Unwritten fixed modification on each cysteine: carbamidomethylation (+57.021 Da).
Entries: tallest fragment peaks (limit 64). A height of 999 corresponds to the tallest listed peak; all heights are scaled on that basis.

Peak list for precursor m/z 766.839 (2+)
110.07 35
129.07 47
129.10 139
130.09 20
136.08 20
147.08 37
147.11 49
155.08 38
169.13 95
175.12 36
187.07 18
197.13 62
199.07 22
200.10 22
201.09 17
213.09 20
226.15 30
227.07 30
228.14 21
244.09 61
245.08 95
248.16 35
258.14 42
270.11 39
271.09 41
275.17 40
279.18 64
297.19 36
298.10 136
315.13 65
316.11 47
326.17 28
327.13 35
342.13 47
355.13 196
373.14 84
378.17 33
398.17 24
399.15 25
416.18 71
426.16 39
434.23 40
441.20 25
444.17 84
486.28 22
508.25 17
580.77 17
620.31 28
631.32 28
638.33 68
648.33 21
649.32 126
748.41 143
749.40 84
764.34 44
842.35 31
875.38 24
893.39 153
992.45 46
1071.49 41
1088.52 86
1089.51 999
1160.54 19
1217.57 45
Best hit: EDAGAPVEDSQGQ[+0.9840]TK
P(correct): 0.90
Other possibilities: -
Formula: C61H97N17O29
Share of listed intensity explained: 68%
Cleavages seen: 10 of 14
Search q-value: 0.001
Source protein: Secretogranin-1 (Chgb, P16014)
Species: Mus musculus
Neutral mass: 1531.663 Da
Order not fixed by the main ion series: E1-D2, D9-Q11, G12-Q13
Peak identities: 147.11 y1 | 248.16 y2 | 434.23 y4 | 764.34 y7 | 893.39 y8 | 992.45 y9 | 1089.51 y10 | 1160.54 y11 | 580.77 y11 2+ | 1217.57 y12 | 245.08 b2 | 316.11 b3 | 373.14 b4 | 444.17 b5 | 129.10 y1-H2O | 130.09 y1-NH3 | 875.38 y8-H2O | 1071.49 y10-H2O | 227.07 b2-H2O | 298.10 b3-H2O | 355.13 b4-H2O | 426.16 b5-H2O | 416.18 a5 | 129.07 int. AG | 169.13 int. PV-CO | 187.07 int. DA | 197.13 int. PV | 200.10 int. AGA | 244.09 int. DAG | 315.13 int. QGQ[+0.9840] | 326.17 int. PVE | 441.20 int. PVED

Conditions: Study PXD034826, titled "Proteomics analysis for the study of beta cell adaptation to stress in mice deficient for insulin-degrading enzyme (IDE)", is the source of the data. The sample originates from Mus musculus. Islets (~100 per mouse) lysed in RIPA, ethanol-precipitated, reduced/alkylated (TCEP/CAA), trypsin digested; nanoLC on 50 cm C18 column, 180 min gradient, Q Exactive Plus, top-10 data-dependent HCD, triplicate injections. The digesting enzyme was trypsin. Where isotope peaks gave a fragment's charge, it was converted to its singly charged m/z.